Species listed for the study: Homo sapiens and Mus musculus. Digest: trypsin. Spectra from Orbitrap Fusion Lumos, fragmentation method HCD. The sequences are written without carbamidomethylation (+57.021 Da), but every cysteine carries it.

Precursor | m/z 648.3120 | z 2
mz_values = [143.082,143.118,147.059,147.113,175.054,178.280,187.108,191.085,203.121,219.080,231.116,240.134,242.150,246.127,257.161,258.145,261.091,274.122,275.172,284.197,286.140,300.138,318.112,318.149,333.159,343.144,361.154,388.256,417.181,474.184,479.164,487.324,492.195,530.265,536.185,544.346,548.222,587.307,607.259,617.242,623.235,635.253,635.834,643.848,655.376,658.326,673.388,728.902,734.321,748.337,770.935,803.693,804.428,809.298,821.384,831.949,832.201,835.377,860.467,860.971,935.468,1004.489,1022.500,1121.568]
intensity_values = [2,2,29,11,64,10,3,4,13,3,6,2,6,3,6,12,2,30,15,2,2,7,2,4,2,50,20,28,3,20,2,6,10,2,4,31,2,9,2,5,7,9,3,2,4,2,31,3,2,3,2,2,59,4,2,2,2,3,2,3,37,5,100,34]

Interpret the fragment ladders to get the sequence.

In neutral form, the 2+ precursor at m/z 648.3120 has a mass of 1294.609 Da.

y ions read from the C-terminal end; the starting point is water plus a proton (19.018):
y1 147.113: +128.095 = K
y2 275.172: +128.059 = Q
y3 388.256: +113.084 = L/I
y4 487.324: +99.068 = V
y5 544.346: +57.022 = G
y6 673.388: +129.042 = E
y7 804.428: +131.040 = M
y8 935.468: +131.040 = M
y9 1022.500: +87.032 = S
y10 1121.568: +99.068 = V
What remains between the final y ion and the whole peptide (MH+)? 174.05 = tentatively S + S

Take a proton (1.007) as the start and read the b series from the N-terminus:
b? 175.054: +174.047 = tentatively S + S
b? 274.122: +99.068 = V
b? 361.154: +87.032 = S
b? 492.195: +131.041 = M
b? 623.235: +131.040 = M
b? 809.298: +186.063 = a gap, perhaps W, or A + D, or E + G

That gives <gap 174.047>VSMMEGVLQK; these steps do not settle the rest. L is written for L/I.

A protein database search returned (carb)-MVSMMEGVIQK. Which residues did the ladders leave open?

(carb)-M weighs 174.046, for the gap of 174.047.
The whole peptide comes to 1294.608 Da, against 1294.609 measured.

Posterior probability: 0.90
Ions assigned: 147.059 a_1+ | 147.113 y_1+ | 175.054 b_1+ | 187.108 int. VS | 191.085 int. SM-CO | 219.080 int. SM | 242.150 int. IQ | 246.127 a_2+ | 257.161 y_2-H2O+ | 258.145 y_2-NH3+ | 261.091 int. ME | 274.122 b_2+ | 275.172 y_2+ | 286.140 int. EGV | 300.138 int. VSM-H2O | 318.112 int. MEG | 318.149 int. VSM | 333.159 a_3+ | 343.144 b_3-H2O+ | 361.154 b_3+ | 388.256 y_3+ | 417.181 int. MEGV | 474.184 b_4-H2O+ | 479.164 int. SMME | 487.324 y_4+ | 492.195 b_4+ | 544.346 y_5+ | 623.235 b_5+ | 655.376 y_6-H2O+ | 673.388 y_6+ | 804.428 y_7+ | 809.298 b_7+ | 935.468 y_8+ | 1004.489 y_9-H2O+ | 1022.500 y_9+ | 1121.568 y_10+